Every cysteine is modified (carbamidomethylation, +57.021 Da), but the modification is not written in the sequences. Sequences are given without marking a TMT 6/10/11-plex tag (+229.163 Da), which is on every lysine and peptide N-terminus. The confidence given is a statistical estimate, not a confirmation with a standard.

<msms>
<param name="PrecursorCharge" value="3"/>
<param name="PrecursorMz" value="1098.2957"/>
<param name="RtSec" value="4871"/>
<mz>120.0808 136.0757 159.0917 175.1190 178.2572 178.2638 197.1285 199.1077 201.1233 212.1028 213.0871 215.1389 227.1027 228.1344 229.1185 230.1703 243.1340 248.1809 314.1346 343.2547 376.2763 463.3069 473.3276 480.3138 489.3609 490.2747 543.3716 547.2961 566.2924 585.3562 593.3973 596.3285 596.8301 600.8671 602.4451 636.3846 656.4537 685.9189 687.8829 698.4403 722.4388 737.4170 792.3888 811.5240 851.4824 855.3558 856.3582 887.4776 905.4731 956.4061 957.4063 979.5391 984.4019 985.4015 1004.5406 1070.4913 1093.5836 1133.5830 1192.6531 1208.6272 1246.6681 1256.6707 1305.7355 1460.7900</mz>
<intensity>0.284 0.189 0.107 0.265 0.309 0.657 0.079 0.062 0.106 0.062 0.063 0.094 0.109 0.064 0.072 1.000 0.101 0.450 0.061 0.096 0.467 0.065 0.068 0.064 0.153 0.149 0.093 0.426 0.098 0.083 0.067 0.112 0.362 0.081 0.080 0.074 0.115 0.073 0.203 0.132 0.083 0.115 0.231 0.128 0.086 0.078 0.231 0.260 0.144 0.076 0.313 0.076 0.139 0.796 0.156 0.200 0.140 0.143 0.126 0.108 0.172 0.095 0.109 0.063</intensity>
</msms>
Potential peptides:
- IEKELEAVCQDVLSLLDNYLIK (confidence 0.90)
Molecular formula: C140[13C]12H253N30[15N]3O44S
Theoretical neutral mass: 3291.8609 Da
Share of listed intensity explained: 22%
Bonds covered: 8 of 21
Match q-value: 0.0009
Order not shown by the fragments: E2-E6, C9-D11, V12-Y19
Fragment assignments: imm. Y at 136.0757, cleaved tag at 230.1703, b1 at 343.2547, y1 at 376.2763, y2 at 489.3609, b6^2 at 600.8671, y3 at 602.4451, b7^2 at 636.3846, b8^2 at 685.9189, b11^2 at 887.4776

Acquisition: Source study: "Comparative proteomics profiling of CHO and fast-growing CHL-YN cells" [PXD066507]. Source species: Cricetulus griseus. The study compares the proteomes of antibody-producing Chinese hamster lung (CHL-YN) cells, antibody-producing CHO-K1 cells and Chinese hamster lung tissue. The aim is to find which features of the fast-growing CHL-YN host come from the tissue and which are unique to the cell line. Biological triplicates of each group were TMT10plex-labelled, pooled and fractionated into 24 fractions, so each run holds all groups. Sample details: tmt channels: CHO-K1-IgG cells, CHL-YN-IgG cells, lung tissue (triplicates); fraction: 12. Cleavage enzyme: trypsin. Instrument = Orbitrap Fusion Lumos; fragmentation = HCD.